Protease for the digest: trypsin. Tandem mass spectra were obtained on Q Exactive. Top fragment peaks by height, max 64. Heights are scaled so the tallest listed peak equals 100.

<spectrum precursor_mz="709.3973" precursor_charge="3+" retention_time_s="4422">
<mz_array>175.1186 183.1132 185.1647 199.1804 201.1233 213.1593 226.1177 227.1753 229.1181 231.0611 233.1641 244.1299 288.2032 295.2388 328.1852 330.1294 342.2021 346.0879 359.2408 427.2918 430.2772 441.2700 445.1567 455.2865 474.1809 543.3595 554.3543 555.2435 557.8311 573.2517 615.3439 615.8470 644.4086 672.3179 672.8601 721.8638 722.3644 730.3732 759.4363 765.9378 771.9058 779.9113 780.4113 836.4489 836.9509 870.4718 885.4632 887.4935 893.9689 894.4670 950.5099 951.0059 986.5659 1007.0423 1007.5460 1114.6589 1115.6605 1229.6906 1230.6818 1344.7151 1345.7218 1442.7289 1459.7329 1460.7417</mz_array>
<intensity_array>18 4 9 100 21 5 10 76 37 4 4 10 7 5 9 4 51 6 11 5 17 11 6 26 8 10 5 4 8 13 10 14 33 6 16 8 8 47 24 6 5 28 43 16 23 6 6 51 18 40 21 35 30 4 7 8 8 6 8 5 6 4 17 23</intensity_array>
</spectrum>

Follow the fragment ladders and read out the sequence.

Since the precursor at m/z 709.3973 has charge 3+, its neutral mass is 2125.170 Da.

y ladder, starting at 19.018 for water plus a proton, read from the C-terminus:
y1 175.1186: +156.1008 = R
y2 288.2032: +113.0846 = L/I
y3 359.2408: +71.0376 = A
y4 430.2772: +71.0364 = A
y5 543.3595: +113.0823 = L/I
y6 644.4086: +101.0491 = T
y7 759.4363: +115.0277 = D
y8 887.4935: +128.0572 = Q
y9 986.5659: +99.0724 = V
y10 1114.6589: +128.0930 = K
y11 1229.6906: +115.0317 = D
y12 1344.7151: +115.0245 = D
y13 1459.7329: +115.0178 = possibly D
End of the y ladder to MH+: 666.44 = a gap, left open

b ions read from the N-terminal end; the starting point is a proton (1.007):
b2 227.1753: +226.1680 = possibly L/I + L/I
b4 455.2865: +228.1112 = a gap consistent with D + L/I, or E + V, or M + P

From b 455.2865, y 1459.7329 and the neutral mass: 212.17 = a gap consistent with L/I + V

From these steps alone: {226.1680}{228.1112}{212.17}{115.0178}DDKVQDTLAALR. Mass does not tell L from I, so L stands for either.

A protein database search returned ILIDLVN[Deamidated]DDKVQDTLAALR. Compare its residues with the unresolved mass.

226.1680 = IL (calculated 226.168)
228.1112 = ID (calculated 228.111)
212.17 = LV (calculated 212.152)
115.0178 = N[Deamidated] (calculated 115.027)
Whole peptide: calculated 2125.163 Da, measured 2125.170.

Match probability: 99%
Fragment ions: [(175.1186, "y1"), (185.1647, "internal-LV-CO"), (199.1804, "a2"), (201.1233, "internal-ID-CO"), (213.1593, "internal-LV"), (227.1753, "b2"), (229.1181, "internal-ID"), (231.0611, "internal-N[Deamidated]D"), (244.1299, "internal-DK"), (288.2032, "y2"), (328.1852, "internal-DLV"), (330.1294, "internal-VN[Deamidated]D"), (342.2021, "internal-LID"), (346.0879, "internal-N[Deamidated]DD"), (359.2408, "y3"), (427.2918, "a4"), (430.2772, "y4"), (441.2700, "internal-IDLV"), (445.1567, "internal-VN[Deamidated]DD"), (455.2865, "b4"), (474.1809, "internal-N[Deamidated]DDK"), (543.3595, "y5"), (557.8311, "y10^2"), (615.3439, "y11^2"), (615.8470, "y11^2 isotope"), (644.4086, "y6"), (672.8601, "y12^2"), (721.8638, "y13-NH3^2"), (722.3644, "y13-NH3^2 isotope"), (730.3732, "y13^2"), (759.4363, "y7"), (779.9113, "y14^2"), (780.4113, "y14^2 isotope"), (836.4489, "y15^2"), (836.9509, "y15^2 isotope"), (870.4718, "y8-NH3"), (887.4935, "y8"), (893.9689, "y16^2"), (950.5099, "y17^2"), (951.0059, "y17^2 isotope"), (986.5659, "y9"), (1007.0423, "y18^2"), (1007.5460, "y18^2 isotope"), (1114.6589, "y10"), (1115.6605, "y10 isotope"), (1229.6906, "y11"), (1344.7151, "y12"), (1345.7218, "y12 isotope"), (1442.7289, "y13-NH3"), (1459.7329, "y13"), (1460.7417, "y13 isotope")]